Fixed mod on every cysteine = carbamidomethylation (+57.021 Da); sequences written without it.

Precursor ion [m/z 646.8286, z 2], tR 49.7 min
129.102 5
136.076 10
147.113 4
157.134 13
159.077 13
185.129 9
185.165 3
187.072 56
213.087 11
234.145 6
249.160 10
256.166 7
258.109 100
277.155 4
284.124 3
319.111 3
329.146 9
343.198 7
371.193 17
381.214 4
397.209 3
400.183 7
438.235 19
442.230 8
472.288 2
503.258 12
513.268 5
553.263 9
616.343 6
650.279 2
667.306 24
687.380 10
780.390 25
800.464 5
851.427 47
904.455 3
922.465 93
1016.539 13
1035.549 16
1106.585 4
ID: DAAIAAINDGFSK
Conf.: 99%
Mods: none | Molecular formula: C56H89N15O20 | Monoisotopic mass: 1291.6408 Da | Mass error: +1.4 ppm | Bonds covered: 11 of 12 | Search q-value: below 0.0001 | Source protein: Aspartate aminotransferase (aspC, A0AA86ALJ5) | Protein's organism: Sulfurospirillum multivorans | Measured neutral mass: 1291.643 Da | Residues the ladder does not order: D1-A2
Marked peaks:
129.102 5 y(1)-H2O
136.076 10 unassigned
147.113 4 y(1)
157.134 13 internal-AI-CO
159.077 13 a(2)
185.129 9 internal-AI
185.165 3 unassigned
187.072 56 b(2)
213.087 11 unassigned
234.145 6 y(2)
249.160 10 unassigned
256.166 7 internal-AAI
258.109 100 b(3)
277.155 4 unassigned
284.124 3 unassigned
319.111 3 unassigned
329.146 9 unassigned
343.198 7 a(4)
371.193 17 b(4)
381.214 4 y(3)
397.209 3 unassigned
400.183 7 internal-INDG
438.235 19 y(4)
442.230 8 b(5)
472.288 2 unassigned
503.258 12 unassigned
513.268 5 b(6)
553.263 9 y(5)
616.343 6 unassigned
650.279 2 y(6)-NH3
667.306 24 y(6)
687.380 10 unassigned
780.390 25 y(7)
800.464 5 unassigned
851.427 47 y(8)
904.455 3 y(9)-H2O
922.465 93 y(9)
1016.539 13 unassigned
1035.549 16 y(10)
1106.585 4 y(11)
Likely interfering peptide: YLSELALPSGSR [z=2] - b(2) 277.155, y(5) 503.258, y(6) 616.343, y(7) 687.380, y(8) 800.464, y(10) 1016.539

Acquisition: The study covers Sulfurospirillum multivorans and Sulfurospirillum cavolei NBRC 109482. Proteolysis was carried out with trypsin. The instrument was Orbitrap Fusion, and the fragmentation method was HCD.